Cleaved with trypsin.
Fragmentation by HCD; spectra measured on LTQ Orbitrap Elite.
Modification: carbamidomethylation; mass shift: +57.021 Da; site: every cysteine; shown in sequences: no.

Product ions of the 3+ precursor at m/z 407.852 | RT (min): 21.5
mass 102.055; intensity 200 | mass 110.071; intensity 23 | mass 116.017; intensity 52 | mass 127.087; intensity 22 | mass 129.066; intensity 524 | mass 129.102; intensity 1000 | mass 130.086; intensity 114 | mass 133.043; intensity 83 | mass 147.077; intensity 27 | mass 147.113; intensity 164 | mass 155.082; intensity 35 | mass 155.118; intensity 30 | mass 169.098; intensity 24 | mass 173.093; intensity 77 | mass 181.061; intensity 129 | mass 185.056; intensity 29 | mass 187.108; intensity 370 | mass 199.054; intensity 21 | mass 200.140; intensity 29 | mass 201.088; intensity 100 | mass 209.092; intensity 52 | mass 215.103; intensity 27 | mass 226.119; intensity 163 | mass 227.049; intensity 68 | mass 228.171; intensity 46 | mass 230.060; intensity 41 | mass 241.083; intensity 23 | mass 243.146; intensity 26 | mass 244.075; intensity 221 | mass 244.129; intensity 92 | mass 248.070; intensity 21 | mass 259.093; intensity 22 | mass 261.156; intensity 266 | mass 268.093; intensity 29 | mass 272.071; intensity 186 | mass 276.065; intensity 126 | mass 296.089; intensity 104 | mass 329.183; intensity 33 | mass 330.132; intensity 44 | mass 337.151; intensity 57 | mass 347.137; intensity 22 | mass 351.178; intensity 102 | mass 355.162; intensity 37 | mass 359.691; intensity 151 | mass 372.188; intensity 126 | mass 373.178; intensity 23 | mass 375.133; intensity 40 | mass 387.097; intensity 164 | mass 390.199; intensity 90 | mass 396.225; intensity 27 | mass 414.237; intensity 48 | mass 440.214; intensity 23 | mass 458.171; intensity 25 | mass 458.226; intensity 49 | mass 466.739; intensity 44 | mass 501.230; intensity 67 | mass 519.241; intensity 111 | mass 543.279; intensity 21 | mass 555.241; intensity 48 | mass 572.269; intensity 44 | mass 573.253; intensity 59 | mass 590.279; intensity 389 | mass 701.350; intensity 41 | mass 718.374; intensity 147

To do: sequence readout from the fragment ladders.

Precursor at m/z 407.852 and 3+, hence neutral mass 1220.534 Da.

y ions read from the C-terminal end; the starting point is water plus a proton (19.018):
y1 147.113: +128.095 = K
y2 261.156: +114.043 = N
y3 390.199: +129.043 = E
y4 519.241: +129.042 = E
y5 590.279: +71.038 = A
y6 718.374: +128.095 = K
Whole peptide (MH+) minus the last y ion: 503.17 = an unread stretch

Together the steps give [gap 503.17]KAEENK, with each open stretch written as its mass.

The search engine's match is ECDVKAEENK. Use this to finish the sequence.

Gap 503.17 -> EC[+57.0215]DV (503.169)
Peptide mass: 1220.534 Da (calculated).

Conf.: very high, 99%
Assigned peaks: 147.11 y(1) +K, 261.16 y(2) +N, 390.20 y(3) +E, 519.24 y(4) +E, 590.28 y(5) +A, 718.37 y(6) +K, 359.69 y(6)^2, 466.74 y(8)^2 +DV, 129.10 y(1)-18, 130.09 y(1)-17, 243.15 y(2)-18, 244.13 y(2)-17, 372.19 y(3)-18, 501.23 y(4)-18, 572.27 y(5)-18, 573.25 y(5)-17, 701.35 y(6)-17, 351.18 y(6)-17^2, 458.23 y(8)-17^2, 272.07 b(2)-18, 387.10 b(3)-18, 102.06 a(1), 329.18 KAE internal, 330.13 AEE internal, 375.13 CDV internal, 414.24 DVKA internal, 133.04 imm C(cam)